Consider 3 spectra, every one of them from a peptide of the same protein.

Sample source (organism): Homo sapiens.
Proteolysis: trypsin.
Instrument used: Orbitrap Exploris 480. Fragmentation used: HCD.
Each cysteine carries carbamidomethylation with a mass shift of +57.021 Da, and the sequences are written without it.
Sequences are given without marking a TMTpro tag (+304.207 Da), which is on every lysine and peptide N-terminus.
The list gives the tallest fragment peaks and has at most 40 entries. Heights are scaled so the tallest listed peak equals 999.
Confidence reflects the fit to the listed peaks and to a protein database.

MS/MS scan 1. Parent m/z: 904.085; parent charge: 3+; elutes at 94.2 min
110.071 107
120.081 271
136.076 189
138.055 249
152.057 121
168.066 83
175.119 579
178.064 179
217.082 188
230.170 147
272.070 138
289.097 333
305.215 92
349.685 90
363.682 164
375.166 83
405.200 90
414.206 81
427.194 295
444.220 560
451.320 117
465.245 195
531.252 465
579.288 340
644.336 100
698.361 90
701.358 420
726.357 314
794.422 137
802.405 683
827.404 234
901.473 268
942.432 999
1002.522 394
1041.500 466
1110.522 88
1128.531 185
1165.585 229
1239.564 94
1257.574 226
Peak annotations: 175.119 is y1 +R | 444.220 is y4 +PGD | 531.252 is y5 +S | 644.336 is y6 +L | 701.358 is y7 +G | 802.405 is y8 +T | 901.473 is y9 +V | 1002.522 is y10 +T | 1165.585 is y11 +Y | 465.245 is b1 +C | 579.288 is b2 +N | 726.357 is b3 +F | 827.404 is b4 +T | 942.432 is b5 +D | 1041.500 is b6 +V | 1128.531 is b7 +S | 1257.574 is b8 +E | 427.194 is y4-NH3 | 1110.522 is b7-H2O | 1239.564 is b8-H2O | 698.361 is a3 | 217.082 is int. TD | 289.097 is int. CQ | 120.081 is imm. F | 136.076 is imm. Y | 305.215 is intact tag
ID: CNFTDVSECQYTVTGLSPGDR
Estimated confidence: almost certain, 99%
Alternatives: nothing close

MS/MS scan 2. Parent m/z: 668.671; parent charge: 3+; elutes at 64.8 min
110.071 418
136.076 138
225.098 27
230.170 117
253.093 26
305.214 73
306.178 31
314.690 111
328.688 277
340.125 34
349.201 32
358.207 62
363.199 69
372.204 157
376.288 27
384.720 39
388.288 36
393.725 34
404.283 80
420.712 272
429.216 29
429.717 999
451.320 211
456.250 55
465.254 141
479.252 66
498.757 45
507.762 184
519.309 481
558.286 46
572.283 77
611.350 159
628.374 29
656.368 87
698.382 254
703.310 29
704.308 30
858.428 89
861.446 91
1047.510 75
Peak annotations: 451.320 is y1 +K | 611.350 is y2 +C | 306.178 is y2(2+) | 698.382 is y3 +S | 861.446 is y4 +Y | 1047.510 is y6 +GE | 404.283 is b1 +V | 519.309 is b2 +D | 656.368 is b3 +H | 328.688 is b3(2+) | 372.204 is b4(2+) +S | 858.428 is b5 +D | 429.717 is b5(2+) | 479.252 is b6(2+) +V | 507.762 is b7(2+) +G | 572.283 is b8(2+) +E | 363.199 is b4-H2O(2+) | 420.712 is b5-H2O(2+) | 498.757 is b7-H2O(2+) | 376.288 is a1 | 628.374 is a3 | 225.098 is int. HS | 253.093 is int. DH | 340.125 is int. DHS | 110.071 is imm. H | 136.076 is imm. Y | 305.214 is intact tag
ID: VDHSDVGEYSCK
Estimated confidence: almost certain, 99%
Alternatives: nothing close

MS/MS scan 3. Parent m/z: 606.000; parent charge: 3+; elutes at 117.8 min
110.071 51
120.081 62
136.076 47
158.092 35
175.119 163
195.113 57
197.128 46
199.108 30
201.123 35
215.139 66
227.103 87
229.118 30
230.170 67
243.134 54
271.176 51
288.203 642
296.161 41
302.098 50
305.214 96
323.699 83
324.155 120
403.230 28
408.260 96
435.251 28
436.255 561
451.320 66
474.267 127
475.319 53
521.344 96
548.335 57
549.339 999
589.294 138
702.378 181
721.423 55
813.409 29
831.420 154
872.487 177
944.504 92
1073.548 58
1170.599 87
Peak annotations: 175.119 is y1 +R | 288.203 is y2 +L | 403.230 is y3 +D | 474.267 is y4 +A | 589.294 is y5 +D | 702.378 is y6 +L | 831.420 is y7 +E | 944.504 is y8 +I | 1073.548 is y9 +E | 1170.599 is y10 +P | 436.255 is b1 +M | 549.339 is b2 +L | 872.487 is b5 +PPE | 158.092 is y1-NH3 | 271.176 is y2-NH3 | 813.409 is y7-H2O | 408.260 is a1 | 521.344 is a2 | 195.113 is int. PP | 199.108 is int. PE-CO | 201.123 is int. LD-CO | 215.139 is int. EI-CO | 227.103 is int. PE | 229.118 is int. LD | 243.134 is int. EI | 302.098 is int. DAD | 324.155 is int. PPE | 305.214 is intact tag
ID: MLPPEIELDADLR
Estimated confidence: almost certain, 99%
Alternatives: nothing close

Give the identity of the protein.
Titin (TTN, Q8WZ42).